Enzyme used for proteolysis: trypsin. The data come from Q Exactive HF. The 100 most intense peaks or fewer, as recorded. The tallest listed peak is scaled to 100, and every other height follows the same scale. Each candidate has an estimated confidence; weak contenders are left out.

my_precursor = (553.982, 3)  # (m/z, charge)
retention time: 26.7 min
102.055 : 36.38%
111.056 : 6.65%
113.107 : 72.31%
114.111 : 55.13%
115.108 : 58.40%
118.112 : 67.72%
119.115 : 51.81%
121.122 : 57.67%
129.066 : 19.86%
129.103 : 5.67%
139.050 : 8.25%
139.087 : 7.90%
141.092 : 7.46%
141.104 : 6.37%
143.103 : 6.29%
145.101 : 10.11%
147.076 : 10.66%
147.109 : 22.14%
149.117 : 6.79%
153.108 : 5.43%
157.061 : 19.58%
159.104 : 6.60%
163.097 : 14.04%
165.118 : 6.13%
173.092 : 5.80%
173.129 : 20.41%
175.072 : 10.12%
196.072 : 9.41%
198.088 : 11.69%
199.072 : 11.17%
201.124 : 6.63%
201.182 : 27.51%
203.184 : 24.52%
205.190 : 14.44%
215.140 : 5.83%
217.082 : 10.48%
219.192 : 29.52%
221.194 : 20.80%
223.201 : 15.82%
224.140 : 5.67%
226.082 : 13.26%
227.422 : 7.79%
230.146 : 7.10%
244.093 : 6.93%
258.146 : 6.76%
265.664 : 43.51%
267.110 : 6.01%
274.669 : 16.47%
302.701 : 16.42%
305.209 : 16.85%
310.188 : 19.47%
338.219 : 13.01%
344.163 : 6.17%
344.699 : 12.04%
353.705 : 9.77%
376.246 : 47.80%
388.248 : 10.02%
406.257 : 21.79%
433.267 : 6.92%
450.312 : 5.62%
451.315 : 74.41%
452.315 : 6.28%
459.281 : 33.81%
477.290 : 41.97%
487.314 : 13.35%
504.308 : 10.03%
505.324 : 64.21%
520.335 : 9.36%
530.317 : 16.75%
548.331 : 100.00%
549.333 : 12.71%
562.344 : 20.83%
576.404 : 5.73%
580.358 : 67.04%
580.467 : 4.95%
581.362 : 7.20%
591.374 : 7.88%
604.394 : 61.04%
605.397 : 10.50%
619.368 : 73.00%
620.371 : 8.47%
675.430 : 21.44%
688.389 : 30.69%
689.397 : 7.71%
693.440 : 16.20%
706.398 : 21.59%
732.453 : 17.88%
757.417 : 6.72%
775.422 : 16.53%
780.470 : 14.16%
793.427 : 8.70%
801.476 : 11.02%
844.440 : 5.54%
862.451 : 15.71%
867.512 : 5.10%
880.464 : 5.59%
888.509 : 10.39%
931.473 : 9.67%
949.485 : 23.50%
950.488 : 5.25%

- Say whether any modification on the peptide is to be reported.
  Yes, report an iTRAQ 8-plex tag on the N-terminus and an iTRAQ 8-plex tag on K11.

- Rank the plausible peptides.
  [+304.2054]-SVGASSSEISK[+304.2054], very strong, 99%

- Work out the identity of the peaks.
  102.055 -> Imm-E; 113.107 -> reporter; 114.111 -> reporter; 115.108 -> reporter; 118.112 -> reporter; 119.115 -> reporter; 121.122 -> reporter; 305.209 -> cleaved tag; 451.315 -> y1; 452.315 -> y1 isotope; 520.335 -> a3; 530.317 -> b3-18; 548.331 -> b3; 549.333 -> b3 isotope; 591.374 -> a4; 619.368 -> b4; 620.371 -> b4 isotope; 688.389 -> b5-18; 689.397 -> b5-18 isotope; 706.398 -> b5; 775.422 -> b6-18; 780.470 -> y4; 793.427 -> b6; 862.451 -> b7-18; 867.512 -> y5; 880.464 -> b7

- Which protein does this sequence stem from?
  Chromosome 1 open reading frame 94 (C1orf94, A0A452E8F2), residues 230 to 240.